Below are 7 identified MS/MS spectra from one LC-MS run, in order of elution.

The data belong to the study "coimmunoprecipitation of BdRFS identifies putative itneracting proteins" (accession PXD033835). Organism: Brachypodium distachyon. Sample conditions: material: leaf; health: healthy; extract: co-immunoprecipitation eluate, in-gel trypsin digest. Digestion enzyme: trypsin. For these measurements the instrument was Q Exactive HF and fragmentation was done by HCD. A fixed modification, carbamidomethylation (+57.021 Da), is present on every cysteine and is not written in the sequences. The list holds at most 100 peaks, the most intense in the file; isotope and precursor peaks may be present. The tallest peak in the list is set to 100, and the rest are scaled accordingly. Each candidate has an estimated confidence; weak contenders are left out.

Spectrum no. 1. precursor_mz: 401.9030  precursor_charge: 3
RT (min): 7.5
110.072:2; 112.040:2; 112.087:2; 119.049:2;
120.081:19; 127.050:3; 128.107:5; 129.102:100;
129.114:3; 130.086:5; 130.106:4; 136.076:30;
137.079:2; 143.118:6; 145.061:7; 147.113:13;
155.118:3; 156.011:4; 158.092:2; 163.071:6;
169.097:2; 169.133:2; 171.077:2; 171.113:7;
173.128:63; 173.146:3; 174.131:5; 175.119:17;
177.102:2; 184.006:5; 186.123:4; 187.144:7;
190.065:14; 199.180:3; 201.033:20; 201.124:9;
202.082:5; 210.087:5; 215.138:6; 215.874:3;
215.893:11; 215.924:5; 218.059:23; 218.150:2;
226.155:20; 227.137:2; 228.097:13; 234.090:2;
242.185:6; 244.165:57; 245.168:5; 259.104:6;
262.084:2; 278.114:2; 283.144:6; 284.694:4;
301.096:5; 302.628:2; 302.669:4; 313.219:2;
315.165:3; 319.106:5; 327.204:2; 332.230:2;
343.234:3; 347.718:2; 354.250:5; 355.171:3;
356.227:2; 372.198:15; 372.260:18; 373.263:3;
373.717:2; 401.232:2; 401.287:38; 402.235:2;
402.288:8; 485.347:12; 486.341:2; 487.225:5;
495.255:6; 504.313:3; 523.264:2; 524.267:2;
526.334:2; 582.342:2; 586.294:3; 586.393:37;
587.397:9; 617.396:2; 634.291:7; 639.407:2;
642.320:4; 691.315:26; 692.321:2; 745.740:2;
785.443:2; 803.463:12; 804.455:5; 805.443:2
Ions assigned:
m/z 147.113: y1 +K
m/z 332.230: y3 +GK
m/z 504.313: y5 +TA
m/z 617.396: y6 +L
m/z 803.463: y8 +GE
m/z 201.124: b2 +TV
m/z 129.102: y1-H2O
m/z 130.086: y1-NH3
m/z 785.443: y8-H2O
m/z 173.128: a2
m/z 130.106: y1-H2O+i
m/z 174.131: a2+i
Candidates, best first:
1) TVTVGELTAGKK (good)
Mods: none | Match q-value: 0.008 | Stretches of unproven order: T1-V2, T3-V4, G5-E6, T8-A9, G10-K11

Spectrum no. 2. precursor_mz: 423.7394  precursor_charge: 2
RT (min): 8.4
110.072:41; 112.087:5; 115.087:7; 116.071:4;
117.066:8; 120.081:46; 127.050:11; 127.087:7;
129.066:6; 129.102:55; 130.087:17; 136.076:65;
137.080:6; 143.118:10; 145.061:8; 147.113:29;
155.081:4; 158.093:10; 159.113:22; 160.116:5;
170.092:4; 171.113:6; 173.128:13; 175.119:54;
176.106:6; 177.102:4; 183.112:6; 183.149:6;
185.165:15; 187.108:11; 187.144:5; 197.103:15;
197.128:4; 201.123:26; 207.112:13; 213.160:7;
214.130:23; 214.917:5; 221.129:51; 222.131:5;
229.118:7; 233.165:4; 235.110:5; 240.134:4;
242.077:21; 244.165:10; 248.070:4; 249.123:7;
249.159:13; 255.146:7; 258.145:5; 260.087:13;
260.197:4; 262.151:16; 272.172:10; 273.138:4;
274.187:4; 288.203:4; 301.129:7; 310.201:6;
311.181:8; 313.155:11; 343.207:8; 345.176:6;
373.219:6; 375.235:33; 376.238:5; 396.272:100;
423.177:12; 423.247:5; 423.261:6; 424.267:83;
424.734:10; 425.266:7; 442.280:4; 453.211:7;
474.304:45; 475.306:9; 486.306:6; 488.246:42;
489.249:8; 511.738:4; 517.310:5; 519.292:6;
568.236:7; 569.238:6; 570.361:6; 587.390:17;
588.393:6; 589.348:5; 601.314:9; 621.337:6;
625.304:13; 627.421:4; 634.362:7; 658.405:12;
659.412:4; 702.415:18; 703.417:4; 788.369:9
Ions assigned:
m/z 175.119: y1 +R
m/z 274.187: y2 +V
m/z 375.235: y3 +T
m/z 474.304: y4 +V
m/z 587.390: y5 +L
m/z 702.415: y6 +D
m/z 145.061: b2 +GS
m/z 260.087: b3 +D
m/z 158.093: y1-NH3
m/z 570.361: y5-NH3
m/z 127.050: b2-H2O
m/z 242.077: b3-H2O
m/z 117.066: a2
m/z 112.087: imm. R-NH3
m/z 376.238: y3+i
m/z 475.306: y4+i
m/z 588.393: y5+i
m/z 703.417: y6+i
Candidates, best first:
1) GSDLVTVR (firm)
Mods: none | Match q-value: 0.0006 | Stretches of unproven order: G1-S2

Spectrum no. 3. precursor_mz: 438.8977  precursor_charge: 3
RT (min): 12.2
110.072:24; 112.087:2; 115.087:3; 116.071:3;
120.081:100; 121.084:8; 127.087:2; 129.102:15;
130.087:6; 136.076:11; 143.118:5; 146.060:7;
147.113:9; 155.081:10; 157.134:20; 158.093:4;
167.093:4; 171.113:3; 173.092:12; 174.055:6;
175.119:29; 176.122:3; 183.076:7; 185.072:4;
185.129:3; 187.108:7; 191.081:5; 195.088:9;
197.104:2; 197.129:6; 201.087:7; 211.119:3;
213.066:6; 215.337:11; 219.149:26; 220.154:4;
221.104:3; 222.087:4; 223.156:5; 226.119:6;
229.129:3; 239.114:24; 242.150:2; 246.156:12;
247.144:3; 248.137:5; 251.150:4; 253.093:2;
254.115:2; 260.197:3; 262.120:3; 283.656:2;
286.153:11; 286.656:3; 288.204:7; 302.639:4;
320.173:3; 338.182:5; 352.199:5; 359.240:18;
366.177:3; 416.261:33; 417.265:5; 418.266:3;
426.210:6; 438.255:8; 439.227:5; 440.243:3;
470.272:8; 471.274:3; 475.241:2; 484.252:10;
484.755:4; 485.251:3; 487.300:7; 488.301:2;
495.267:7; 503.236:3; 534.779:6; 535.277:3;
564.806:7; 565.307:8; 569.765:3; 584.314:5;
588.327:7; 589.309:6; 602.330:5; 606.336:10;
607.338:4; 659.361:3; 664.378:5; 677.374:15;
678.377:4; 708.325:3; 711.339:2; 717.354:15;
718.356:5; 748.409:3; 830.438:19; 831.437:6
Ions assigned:
m/z 175.119: y1 +R
m/z 288.204: y2 +I
m/z 359.240: y3 +A
m/z 487.300: y4 +Q
m/z 602.330: y5 +D
m/z 717.354: y6 +D
m/z 830.438: y7 +I
m/z 484.252: y8²⁺ +H
m/z 534.779: y9²⁺ +T
m/z 584.314: y10²⁺ +V
m/z 247.144: b2 +FV
m/z 158.093: y1-NH3
m/z 470.272: y4-NH3
m/z 475.241: y8-H2O²⁺
m/z 219.149: a2
m/z 320.173: int(VTH-H2O)
m/z 338.182: int(VTH)
m/z 352.199: int(THI)
m/z 366.177: int(HID)
m/z 110.072: imm. H
m/z 112.087: imm. R-NH3
m/z 120.081: imm. F
m/z 121.084: imm. F+i
m/z 176.122: y1+i
m/z 220.154: a2+i
m/z 471.274: y4-NH3+i
m/z 484.755: y8²⁺+i
m/z 488.301: y4+i
m/z 535.277: y9²⁺+i
m/z 718.356: y6+i
m/z 831.437: y7+i
Candidates, best first:
1) FVTHIDDQAIR (firm)
Mods: none | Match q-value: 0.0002 | Stretches of unproven order: none

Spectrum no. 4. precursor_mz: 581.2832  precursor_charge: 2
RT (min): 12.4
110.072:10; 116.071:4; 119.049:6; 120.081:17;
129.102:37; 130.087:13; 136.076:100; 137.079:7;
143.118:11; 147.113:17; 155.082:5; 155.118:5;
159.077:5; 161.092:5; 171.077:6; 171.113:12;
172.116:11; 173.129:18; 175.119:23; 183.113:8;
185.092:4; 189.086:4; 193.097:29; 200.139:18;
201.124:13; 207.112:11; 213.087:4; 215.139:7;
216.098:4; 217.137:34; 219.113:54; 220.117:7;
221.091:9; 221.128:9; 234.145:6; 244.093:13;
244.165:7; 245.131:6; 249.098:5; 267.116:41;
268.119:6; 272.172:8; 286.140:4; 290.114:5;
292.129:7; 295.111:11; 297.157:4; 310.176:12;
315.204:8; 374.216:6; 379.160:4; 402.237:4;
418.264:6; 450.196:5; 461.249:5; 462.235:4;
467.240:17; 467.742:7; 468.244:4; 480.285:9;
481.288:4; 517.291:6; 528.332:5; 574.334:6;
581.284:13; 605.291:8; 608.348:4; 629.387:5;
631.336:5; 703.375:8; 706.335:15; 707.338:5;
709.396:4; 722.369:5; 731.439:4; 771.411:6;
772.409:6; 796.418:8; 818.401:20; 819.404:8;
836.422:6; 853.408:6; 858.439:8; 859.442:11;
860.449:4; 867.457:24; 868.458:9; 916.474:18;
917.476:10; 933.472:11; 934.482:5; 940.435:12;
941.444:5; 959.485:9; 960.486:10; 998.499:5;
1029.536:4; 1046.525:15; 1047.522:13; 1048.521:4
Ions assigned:
m/z 147.113: y1 +K
m/z 234.145: y2 +S
m/z 418.264: y4 +AL
m/z 796.418: y7 +SYQ
m/z 867.457: y8 +A
m/z 998.499: y9 +M
m/z 295.111: b2 +YM
m/z 129.102: y1-H2O
m/z 130.087: y1-NH3
m/z 267.116: a2
m/z 581.284: p²⁺
m/z 379.160: int(SYQ)
m/z 450.196: int(ASYQ)
m/z 136.076: imm. Y
m/z 137.079: imm. Y+i
m/z 268.119: a2+i
m/z 868.458: y8+i
Candidates, best first:
1) YMASYQALSK (firm)
Mods: none | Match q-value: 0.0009 | Stretches of unproven order: S4-Q6, A7-L8

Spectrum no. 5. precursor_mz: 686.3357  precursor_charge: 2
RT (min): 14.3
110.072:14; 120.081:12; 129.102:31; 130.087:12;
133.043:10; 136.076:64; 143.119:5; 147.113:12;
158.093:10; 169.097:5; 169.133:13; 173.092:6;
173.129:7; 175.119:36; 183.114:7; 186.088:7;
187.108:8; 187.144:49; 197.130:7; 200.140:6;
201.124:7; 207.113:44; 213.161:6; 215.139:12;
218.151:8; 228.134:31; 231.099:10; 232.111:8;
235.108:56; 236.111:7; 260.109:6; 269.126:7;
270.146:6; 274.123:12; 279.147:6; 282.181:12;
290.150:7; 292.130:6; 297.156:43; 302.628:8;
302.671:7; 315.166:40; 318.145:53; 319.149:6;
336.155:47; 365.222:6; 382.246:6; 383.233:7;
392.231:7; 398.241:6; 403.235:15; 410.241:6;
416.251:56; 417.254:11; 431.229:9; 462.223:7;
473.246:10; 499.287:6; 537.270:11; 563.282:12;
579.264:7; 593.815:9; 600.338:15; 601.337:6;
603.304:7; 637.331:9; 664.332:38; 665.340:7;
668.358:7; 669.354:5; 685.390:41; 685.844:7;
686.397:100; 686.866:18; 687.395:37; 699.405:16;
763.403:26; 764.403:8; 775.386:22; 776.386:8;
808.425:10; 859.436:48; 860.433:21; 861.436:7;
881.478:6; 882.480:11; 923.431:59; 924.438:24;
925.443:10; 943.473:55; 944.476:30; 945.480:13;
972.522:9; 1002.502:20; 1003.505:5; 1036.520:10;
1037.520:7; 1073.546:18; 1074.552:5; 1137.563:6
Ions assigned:
m/z 147.113: y1 +K
m/z 218.151: y2 +A
m/z 416.251: y4 +PT
m/z 563.282: y5 +M[Oxidation]
m/z 664.332: y6 +T
m/z 763.403: y7 +V
m/z 923.431: y8 +C
m/z 462.223: y8²⁺
m/z 1036.520: y9 +I
m/z 1137.563: y10 +T
m/z 235.108: b2 +YA
m/z 336.155: b3 +T
m/z 129.102: y1-H2O
m/z 130.087: y1-NH3
m/z 200.140: y2-H2O
m/z 201.124: y2-NH3
m/z 398.241: y4-H2O
m/z 499.287: y5-CH4SO
m/z 600.338: y6-CH4SO
m/z 699.405: y7-CH4SO
m/z 859.436: y8-CH4SO
m/z 972.522: y9-CH4SO
m/z 318.145: b3-H2O
m/z 431.229: b4-H2O
m/z 207.113: a2
m/z 270.146: int(PTA)
m/z 133.043: imm. C(cam)
m/z 136.076: imm. Y
m/z 236.111: b2+i
m/z 319.149: b3-H2O+i
m/z 417.254: y4+i
m/z 601.337: y6-CH4SO+i
m/z 665.340: y6+i
m/z 764.403: y7+i
m/z 860.433: y8-CH4SO+i
m/z 861.436: y8-CH4SO+2i
m/z 924.438: y8+i
m/z 925.443: y8+2i
m/z 1037.520: y9+i
Candidates, best first:
1) YATICVTM[Oxidation]PTAK (firm)
Mods: oxidation on M8 | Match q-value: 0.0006 | Stretches of unproven order: Y1-A2, P9-T10

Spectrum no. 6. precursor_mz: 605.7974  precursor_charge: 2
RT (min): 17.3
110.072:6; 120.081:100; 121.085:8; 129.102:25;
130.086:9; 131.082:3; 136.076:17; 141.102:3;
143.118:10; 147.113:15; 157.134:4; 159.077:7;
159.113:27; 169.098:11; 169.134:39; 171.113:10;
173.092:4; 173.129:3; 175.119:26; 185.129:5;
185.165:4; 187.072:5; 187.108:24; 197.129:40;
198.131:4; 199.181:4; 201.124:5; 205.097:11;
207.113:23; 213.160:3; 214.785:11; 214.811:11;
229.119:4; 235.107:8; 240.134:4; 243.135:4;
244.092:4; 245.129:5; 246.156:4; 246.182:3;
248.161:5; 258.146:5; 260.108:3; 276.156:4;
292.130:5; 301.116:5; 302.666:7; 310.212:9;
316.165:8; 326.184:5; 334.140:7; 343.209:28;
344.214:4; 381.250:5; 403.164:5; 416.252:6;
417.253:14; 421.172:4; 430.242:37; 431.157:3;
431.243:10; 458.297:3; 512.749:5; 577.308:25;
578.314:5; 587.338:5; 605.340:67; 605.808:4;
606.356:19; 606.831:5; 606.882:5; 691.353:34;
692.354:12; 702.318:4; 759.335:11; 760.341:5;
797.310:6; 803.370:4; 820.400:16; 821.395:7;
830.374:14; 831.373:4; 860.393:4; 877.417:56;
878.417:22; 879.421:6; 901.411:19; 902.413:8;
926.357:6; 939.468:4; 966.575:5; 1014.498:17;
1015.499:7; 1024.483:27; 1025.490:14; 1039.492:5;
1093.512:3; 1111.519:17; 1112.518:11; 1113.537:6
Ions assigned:
m/z 175.119: y1 +R
m/z 246.156: y2 +A
m/z 343.209: y3 +P
m/z 430.242: y4 +S
m/z 577.308: y5 +F
m/z 691.353: y6 +N
m/z 820.400: y7 +E
m/z 877.417: y8 +G
m/z 1024.483: y9 +F
m/z 512.749: y9²⁺
m/z 1111.519: y10 +S
m/z 187.108: b2 +VS
m/z 326.184: y3-NH3
m/z 803.370: y7-NH3
m/z 860.393: y8-NH3
m/z 1093.512: y10-H2O
m/z 169.098: b2-H2O
m/z 316.165: b3-H2O
m/z 159.113: a2
m/z 159.077: int(GE-CO)
m/z 187.072: int(GE)
m/z 205.097: int(FG)
m/z 207.113: int(SF-CO)
m/z 235.107: int(SF)
m/z 244.092: int(EN)
m/z 292.130: int(SFG)
m/z 301.116: int(GEN)
m/z 334.140: int(FGE)
m/z 421.172: int(SFGE)
m/z 120.081: imm. F
m/z 121.085: imm. F+i
m/z 344.214: y3+i
m/z 431.243: y4+i
m/z 578.314: y5+i
m/z 692.354: y6+i
m/z 878.417: y8+i
m/z 879.421: y8+2i
m/z 1025.490: y9+i
m/z 1112.518: y10+i
Candidates, best first:
1) VSFGENFSPAR (firm)
Mods: none | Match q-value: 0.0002 | Stretches of unproven order: none

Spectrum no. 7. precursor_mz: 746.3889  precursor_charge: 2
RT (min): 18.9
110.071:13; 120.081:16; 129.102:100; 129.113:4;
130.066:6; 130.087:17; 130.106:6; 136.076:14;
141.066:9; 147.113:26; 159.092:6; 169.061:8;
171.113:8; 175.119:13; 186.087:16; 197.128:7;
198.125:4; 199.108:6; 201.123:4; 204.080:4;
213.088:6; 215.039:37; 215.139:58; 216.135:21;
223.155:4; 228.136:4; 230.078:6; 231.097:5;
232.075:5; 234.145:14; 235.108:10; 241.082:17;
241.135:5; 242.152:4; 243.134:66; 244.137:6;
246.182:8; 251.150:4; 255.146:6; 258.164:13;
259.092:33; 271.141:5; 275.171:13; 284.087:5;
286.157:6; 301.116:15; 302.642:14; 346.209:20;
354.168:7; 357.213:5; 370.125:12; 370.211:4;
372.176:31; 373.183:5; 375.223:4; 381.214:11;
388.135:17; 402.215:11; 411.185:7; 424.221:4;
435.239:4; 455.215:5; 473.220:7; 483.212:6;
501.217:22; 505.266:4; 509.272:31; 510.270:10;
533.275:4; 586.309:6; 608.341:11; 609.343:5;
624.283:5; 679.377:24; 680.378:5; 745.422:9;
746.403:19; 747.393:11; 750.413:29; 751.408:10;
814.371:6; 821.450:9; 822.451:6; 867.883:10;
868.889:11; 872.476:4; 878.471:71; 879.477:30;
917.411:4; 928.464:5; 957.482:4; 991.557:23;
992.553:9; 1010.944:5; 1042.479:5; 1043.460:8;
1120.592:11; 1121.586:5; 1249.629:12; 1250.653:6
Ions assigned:
m/z 147.113: y1 +K
m/z 275.171: y3 +GA
m/z 346.209: y4 +A
m/z 509.272: y5 +Y
m/z 608.341: y6 +V
m/z 679.377: y7 +A
m/z 750.413: y8 +A
m/z 821.450: y9 +A
m/z 878.471: y10 +G
m/z 991.557: y11 +L
m/z 1120.592: y12 +E
m/z 1249.629: y13 +E
m/z 243.134: b2 +IE
m/z 372.176: b3 +E
m/z 501.217: b4 +E
m/z 129.102: y1-H2O
m/z 130.087: y1-NH3
m/z 201.123: y2-NH3
m/z 354.168: b3-H2O
m/z 483.212: b4-H2O
m/z 215.139: a2
m/z 171.113: int(LG)
m/z 231.097: int(EE-CO)
m/z 235.108: int(YA)
m/z 241.082: int(EE-H2O)
m/z 242.152: int(LGA)
m/z 259.092: int(EE)
m/z 271.141: int(GAAA)
m/z 370.125: int(EEE-H2O)
m/z 388.135: int(EEE)
m/z 136.076: imm. Y
m/z 244.137: b2+i
m/z 373.183: b3+i
m/z 609.343: y6+i
m/z 680.378: y7+i
m/z 822.451: y9+i
m/z 879.477: y10+i
m/z 992.553: y11+i
m/z 1121.586: y12+i
Candidates, best first:
1) IEEELGAAAVYAGAK (firm)
Mods: none | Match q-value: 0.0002 | Stretches of unproven order: I1-E2, G13-A14